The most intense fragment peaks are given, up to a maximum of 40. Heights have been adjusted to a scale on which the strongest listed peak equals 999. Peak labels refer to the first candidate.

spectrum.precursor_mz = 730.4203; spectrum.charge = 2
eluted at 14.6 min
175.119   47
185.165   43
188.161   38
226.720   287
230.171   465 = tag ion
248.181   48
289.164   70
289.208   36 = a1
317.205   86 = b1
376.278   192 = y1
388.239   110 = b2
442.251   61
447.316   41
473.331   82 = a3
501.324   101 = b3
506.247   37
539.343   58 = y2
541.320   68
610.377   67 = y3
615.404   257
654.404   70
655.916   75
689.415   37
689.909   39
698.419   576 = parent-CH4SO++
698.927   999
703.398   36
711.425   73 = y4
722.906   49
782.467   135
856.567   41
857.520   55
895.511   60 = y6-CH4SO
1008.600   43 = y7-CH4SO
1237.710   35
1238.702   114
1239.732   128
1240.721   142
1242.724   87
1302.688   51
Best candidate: [TMT6plex]-SALM[Oxidation]TTAYK[TMT6plex] (0.99)
PTMs: a TMT 6/10/11-plex tag on the N-terminus, oxidation on M4 and a TMT 6/10/11-plex tag on K9; Calculated mass: 1458.8158 Da; Residues the ladder does not order: M4-T5

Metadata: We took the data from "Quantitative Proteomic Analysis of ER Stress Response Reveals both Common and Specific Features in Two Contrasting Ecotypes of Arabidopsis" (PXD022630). Species: Arabidopsis thaliana. Proteolysis was carried out with trypsin. Peptides were fragmented with HCD and the spectra were recorded on Q Exactive.